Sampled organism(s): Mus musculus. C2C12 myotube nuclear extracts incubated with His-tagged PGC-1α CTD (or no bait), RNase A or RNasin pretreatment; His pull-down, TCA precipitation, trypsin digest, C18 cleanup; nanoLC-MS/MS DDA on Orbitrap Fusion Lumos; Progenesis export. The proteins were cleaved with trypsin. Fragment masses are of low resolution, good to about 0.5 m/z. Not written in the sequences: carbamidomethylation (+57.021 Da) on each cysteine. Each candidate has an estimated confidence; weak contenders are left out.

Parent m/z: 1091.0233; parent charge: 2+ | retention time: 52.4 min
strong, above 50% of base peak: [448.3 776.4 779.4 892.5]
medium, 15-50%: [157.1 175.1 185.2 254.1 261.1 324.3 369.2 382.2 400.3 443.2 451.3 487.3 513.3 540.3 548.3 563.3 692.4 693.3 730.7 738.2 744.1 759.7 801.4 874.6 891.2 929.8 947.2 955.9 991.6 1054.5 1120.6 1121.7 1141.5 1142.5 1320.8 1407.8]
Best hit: ESPSSQSASSLEVLSEDTVTK (99%)
Modifications: none
Monoisotopic mass: 2180.0332 Da
Error: -0.5 ppm
Matched intensity: 34%
Protein match: Nascent polypeptide-associated complex subunit alpha, muscle-specific form (Naca, P70670)
Taxon: Mus musculus
Measured neutral mass: 2180.032 Da
Fragment matches: {"448.3": "y4", "563.3": "y5", "692.4": "y6", "779.4": "y7", "891.2": "y17++", "892.5": "y8", "991.6": "y9", "1120.6": "y10", "1121.7": "y10 13C", "1320.8": "y12", "1407.8": "y13"}